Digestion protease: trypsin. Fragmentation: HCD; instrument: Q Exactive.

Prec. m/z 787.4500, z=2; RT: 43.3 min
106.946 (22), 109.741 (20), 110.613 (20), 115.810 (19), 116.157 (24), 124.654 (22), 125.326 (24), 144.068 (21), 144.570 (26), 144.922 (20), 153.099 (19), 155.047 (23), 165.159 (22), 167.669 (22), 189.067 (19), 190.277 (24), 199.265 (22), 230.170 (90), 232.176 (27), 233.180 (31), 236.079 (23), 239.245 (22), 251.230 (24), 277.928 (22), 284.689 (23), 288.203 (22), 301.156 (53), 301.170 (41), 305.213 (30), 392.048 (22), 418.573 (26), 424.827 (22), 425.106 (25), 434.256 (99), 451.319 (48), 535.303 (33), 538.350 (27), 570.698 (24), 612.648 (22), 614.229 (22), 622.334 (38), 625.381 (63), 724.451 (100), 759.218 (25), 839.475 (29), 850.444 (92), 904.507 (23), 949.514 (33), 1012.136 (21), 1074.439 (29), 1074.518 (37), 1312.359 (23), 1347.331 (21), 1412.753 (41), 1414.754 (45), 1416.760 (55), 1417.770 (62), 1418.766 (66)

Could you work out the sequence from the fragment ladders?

The neutral mass of the precursor (m/z 787.4500, 2+) is 1572.885 Da.

y series, read from the C-terminus, beginning at water plus a proton (19.018):
y1 451.319: +432.301 = K(+304.21)
y2 538.350: +87.031 = S
y3 625.381: +87.031 = S
y4 724.451: +99.070 = V
y5 839.475: +115.024 = D
Delta mass, final y ion to intact peptide (MH+): 734.42 = a gap, left open

b ladder from the N-terminus, baseline proton = 1.007:
b1 434.256: +433.249 = E with the terminal +304.21
b2 535.303: +101.047 = T
b3 622.334: +87.031 = S
b5 850.444: +228.110 = maybe D + L/I, or E + V, or M + P; order not shown
b6 949.514: +99.070 = V
Spacing between the final b ion and MH+ minus water: 606.37 = a gap, left open

Joining the ladders at b 622.334 and y 839.475: 113.09 = L/I

Matched to (+304.21)-ETSLDVSSK(+304.21), 1572.886 Da calc. The mass differences alone cannot distinguish L from I.

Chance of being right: 0.99
Labelled peaks:
tag ion	305.213
b1	434.256
y1	451.319
b2	535.303
y2	538.350
b3	622.334
y3	625.381
y4	724.451
y5	839.475
b5	850.444
b6	949.514